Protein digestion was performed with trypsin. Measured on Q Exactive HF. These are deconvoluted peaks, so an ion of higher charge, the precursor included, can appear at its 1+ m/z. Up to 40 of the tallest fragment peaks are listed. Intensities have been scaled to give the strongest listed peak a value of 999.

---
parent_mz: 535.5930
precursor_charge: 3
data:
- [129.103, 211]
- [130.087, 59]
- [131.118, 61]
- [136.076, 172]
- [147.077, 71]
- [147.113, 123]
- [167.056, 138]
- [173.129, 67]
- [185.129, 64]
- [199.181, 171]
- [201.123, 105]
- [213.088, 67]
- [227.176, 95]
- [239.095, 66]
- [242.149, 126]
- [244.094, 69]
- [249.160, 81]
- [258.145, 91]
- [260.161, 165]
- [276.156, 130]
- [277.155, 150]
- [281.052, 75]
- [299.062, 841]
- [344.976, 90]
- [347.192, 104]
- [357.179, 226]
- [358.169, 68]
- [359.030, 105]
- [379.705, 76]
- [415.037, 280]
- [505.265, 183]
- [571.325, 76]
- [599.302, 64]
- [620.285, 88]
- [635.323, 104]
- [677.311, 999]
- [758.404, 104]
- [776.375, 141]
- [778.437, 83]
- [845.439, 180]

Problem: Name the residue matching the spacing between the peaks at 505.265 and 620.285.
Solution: Observed 115.020, residue mass 115.027, matched to aspartate (D).

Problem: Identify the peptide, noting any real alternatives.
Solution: LQDIEETVGDSAAEK (almost certain, 99%)

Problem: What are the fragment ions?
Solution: 147.113 -> y1; 276.156 -> y2; 347.192 -> y3; 505.265 -> y5; 620.285 -> y6; 677.311 -> y7; 776.375 -> y8; 242.149 -> b2; 357.179 -> b3; 599.302 -> b5; 129.103 -> y1-H2O; 130.087 -> y1-NH3; 258.145 -> y2-H2O

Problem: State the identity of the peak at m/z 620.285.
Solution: It is y6 at m/z 620.285: the last 6 residues (DSAAEK), charge 1+.

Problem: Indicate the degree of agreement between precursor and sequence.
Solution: Theory gives m/z 535.5932; the error is then -0.3 ppm.

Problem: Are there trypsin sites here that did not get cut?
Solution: The peptide contains none.

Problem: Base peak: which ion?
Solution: The ion at m/z 677.311 is y7, corresponding to the last 7 residues (GDSAAEK), charge 1+.